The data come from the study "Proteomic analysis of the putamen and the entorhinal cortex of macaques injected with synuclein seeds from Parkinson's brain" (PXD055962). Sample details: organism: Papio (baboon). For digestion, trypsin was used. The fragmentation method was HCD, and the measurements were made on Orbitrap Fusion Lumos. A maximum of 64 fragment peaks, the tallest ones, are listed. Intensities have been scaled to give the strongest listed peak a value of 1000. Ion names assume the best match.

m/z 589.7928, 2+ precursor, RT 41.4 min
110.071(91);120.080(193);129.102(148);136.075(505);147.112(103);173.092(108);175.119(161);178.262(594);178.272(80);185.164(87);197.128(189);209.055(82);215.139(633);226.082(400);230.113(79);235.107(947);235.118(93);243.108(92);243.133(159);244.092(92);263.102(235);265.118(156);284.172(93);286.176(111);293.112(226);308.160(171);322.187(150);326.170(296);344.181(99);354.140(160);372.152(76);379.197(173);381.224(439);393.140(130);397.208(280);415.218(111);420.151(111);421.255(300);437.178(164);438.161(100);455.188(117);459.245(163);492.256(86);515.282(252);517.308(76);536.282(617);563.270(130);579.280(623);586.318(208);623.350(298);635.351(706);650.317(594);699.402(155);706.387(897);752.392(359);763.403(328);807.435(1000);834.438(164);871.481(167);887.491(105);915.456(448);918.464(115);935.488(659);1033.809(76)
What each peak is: 120.08 imm F, 175.12 y1, 226.08 b2-H2O, 244.09 b2, 322.19 y2, 354.14 b3-H2O, 372.15 b3, 421.26 y3, 455.19 b4-H2O, 459.25 y8-H2O(2+), 536.28 y4, 635.35 y5, 706.39 y6, 807.44 y7, 918.46 y8-NH3, 935.49 y8
Candidate: ENQTAVDVFR
Match confidence: 99%
Molecular formula: C50H79N15O18
Precursor mass error: -1.4 ppm
Matched intensity: 35%
Source protein: GTP-binding protein Rheb (RHEB, A0A8I5QZ74)
Stretches of unproven order: E1-N2
Another precursor seems to contribute: EITALAPSTM(ox)K, charge 2, m/z 589.31; its peaks: 147.11 y1, 243.13 b2, 344.18 b3, 415.22 b4, 579.28 y5, 650.32 y6, 763.40 y7, 834.44 y8